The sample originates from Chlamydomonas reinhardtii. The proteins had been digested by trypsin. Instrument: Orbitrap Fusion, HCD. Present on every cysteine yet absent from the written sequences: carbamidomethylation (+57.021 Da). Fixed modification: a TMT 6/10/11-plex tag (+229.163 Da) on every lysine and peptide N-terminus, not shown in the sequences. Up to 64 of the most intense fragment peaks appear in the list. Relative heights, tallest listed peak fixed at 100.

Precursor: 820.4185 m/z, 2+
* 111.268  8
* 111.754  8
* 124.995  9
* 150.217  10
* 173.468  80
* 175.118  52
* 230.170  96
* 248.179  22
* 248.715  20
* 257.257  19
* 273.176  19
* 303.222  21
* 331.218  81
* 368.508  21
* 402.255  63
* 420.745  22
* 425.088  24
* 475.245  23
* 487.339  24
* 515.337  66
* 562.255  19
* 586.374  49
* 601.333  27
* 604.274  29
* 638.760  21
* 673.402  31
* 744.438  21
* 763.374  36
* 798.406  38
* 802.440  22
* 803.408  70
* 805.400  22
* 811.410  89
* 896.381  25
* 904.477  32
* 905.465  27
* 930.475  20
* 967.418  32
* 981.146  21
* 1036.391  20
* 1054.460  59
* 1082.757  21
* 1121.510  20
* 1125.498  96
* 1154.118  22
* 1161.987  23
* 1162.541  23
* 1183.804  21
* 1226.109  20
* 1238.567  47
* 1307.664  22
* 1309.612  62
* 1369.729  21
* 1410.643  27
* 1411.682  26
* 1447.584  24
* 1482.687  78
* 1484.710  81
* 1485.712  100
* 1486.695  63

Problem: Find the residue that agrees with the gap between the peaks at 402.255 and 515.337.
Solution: Spacing 113.082 -> leucine or isoleucine (L/I), residue mass 113.084.

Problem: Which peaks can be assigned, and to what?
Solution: {"y1": 175.12, "y9": 896.38, "y10": 967.42, "y11": 1054.46, "y12": 1125.50, "y13": 1238.57, "y14": 1309.61, "b1": 331.22, "b2": 402.26, "b3": 515.34, "b4": 586.37, "b5": 673.40, "b6": 744.44, "b7": 904.48, "b12": 1307.66, "a1": 303.22, "a3": 487.34, "prec-H2O 2+": 811.41, "intact tag": 230.17}

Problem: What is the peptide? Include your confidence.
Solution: TALASACSGTSAASR
Estimated probability: 99%

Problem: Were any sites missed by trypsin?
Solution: None were missed.

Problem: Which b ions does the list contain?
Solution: b1, b2, b3, b4, b5, b6, b7 and b12.

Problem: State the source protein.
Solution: Putative copper assimilation accessory protein (CTR3, A8IAT7), residues 33 to 47.